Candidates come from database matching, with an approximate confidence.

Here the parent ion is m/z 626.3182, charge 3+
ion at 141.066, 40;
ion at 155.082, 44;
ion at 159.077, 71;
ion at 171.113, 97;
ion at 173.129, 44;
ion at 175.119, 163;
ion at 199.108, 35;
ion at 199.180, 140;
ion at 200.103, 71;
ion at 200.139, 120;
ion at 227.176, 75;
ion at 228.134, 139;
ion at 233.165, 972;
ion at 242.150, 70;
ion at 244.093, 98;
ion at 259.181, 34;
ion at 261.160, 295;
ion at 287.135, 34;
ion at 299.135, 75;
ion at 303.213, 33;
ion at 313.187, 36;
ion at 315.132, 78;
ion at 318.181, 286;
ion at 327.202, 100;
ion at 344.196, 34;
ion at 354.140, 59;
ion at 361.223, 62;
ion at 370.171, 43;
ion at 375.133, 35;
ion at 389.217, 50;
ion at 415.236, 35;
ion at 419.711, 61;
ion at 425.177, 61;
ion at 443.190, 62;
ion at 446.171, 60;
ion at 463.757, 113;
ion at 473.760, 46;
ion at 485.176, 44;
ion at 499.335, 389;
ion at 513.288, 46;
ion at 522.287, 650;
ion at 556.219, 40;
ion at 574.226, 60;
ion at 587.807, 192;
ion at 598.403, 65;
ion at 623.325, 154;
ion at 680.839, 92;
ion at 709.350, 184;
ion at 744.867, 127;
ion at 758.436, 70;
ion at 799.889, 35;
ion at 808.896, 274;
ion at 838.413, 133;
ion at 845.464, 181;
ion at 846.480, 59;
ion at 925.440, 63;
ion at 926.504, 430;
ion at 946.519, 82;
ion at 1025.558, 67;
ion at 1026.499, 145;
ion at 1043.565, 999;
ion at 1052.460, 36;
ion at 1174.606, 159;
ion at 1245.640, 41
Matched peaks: 171.113 -> internal LG | 175.119 -> y1 | 199.108 -> internal PT | 200.103 -> internal GAA | 233.165 -> a2 | 242.150 -> internal LGA | 244.093 -> internal AGN[+0.9840] | 261.160 -> b2 | 303.213 -> y2 | 313.187 -> internal LGAA | 315.132 -> internal AAGN[+0.9840] | 318.181 -> b3 | 361.223 -> a4 | 375.133 -> internal GN[+0.9840]AM | 389.217 -> b4 | 446.171 -> internal PTSC[+57.0215] | 473.760 -> y8++ | 499.335 -> y4 | 522.287 -> y9++ | 587.807 -> y10++ | 598.403 -> y5 | 623.325 -> y11++ | 680.839 -> y12++ | 709.350 -> y13++ | 744.867 -> y14++ | 758.436 -> y6 | 799.889 -> y16-H2O++ | 808.896 -> y16++ | 845.464 -> y7 | 946.519 -> y8 | 1025.558 -> y9-H2O | 1043.565 -> y9 | 1174.606 -> y10 | 1245.640 -> y11
Assignment: FLGAAGN[+0.9840]AMPTSC[+57.0215]VPVKR
Assignment confidence: secure, 99%
Mods: deamidation on N7 and carbamidomethylation on C13
Calculated mass: 1875.9335 Da
Mass error: -0.4 ppm
Observed mass: 1875.933 Da
Order taken from the database: F1-L2, P15-V16

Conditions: The material is from Nematostella vectensis. Protease: trypsin. Note that the data were acquired on Q Exactive with HCD fragmentation.